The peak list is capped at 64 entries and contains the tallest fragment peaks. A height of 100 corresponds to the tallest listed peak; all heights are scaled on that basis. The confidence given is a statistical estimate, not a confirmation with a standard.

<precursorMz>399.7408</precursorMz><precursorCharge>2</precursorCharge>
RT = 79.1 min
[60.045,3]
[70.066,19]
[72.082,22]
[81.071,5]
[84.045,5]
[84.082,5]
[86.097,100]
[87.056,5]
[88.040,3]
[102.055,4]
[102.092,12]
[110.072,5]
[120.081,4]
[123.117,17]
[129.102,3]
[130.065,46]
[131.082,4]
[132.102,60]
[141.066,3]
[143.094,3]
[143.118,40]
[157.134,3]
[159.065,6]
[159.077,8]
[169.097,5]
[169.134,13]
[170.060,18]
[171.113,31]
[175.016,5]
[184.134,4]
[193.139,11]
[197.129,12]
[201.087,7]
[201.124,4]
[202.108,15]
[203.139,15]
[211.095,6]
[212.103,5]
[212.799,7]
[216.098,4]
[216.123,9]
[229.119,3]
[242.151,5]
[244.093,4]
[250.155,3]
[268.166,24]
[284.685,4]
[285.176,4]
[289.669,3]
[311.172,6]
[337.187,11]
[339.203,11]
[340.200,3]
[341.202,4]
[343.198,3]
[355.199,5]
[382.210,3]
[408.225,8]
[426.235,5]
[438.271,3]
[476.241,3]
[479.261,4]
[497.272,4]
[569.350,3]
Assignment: AVAPVASAL
Conf.: 0.75
Other candidates: LGAPGTVAL (0.20)
Another sequence also explains some of the peaks.
Neutral mass: 797.467 Da
What each peak is (top candidate):
immonium S: 60.045
immonium P: 70.066
immonium V: 72.082
immonium L/I: 86.097
int AS-CO: 131.082
y1: 132.102
int AS-H2O: 141.066
a2: 143.118
int AS: 159.077
int AP: 169.097
int PV-CO: 169.134
b2: 171.113
int PV: 197.129
y2: 203.139
b3: 242.151
int VAP: 268.166
b4: 339.203
y4-H2O: 343.198
int PVAS: 355.199
int PVASA: 426.235
b5: 438.271

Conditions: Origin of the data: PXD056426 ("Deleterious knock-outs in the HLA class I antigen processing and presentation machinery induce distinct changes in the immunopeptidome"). Taxonomy: Homo sapiens. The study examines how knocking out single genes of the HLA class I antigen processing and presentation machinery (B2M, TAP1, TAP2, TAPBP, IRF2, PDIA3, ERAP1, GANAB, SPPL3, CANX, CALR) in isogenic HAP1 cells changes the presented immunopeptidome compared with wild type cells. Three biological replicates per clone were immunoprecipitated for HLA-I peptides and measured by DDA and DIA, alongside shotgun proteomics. Sample details: strain: HAP1; material: cultured cells; extract: HLA class I immunopeptides (W6/32 immunoprecipitation). The experiment did not involve protease digestion of the sample. Peptides were fragmented with HCD and the spectra were recorded on Q Exactive HF.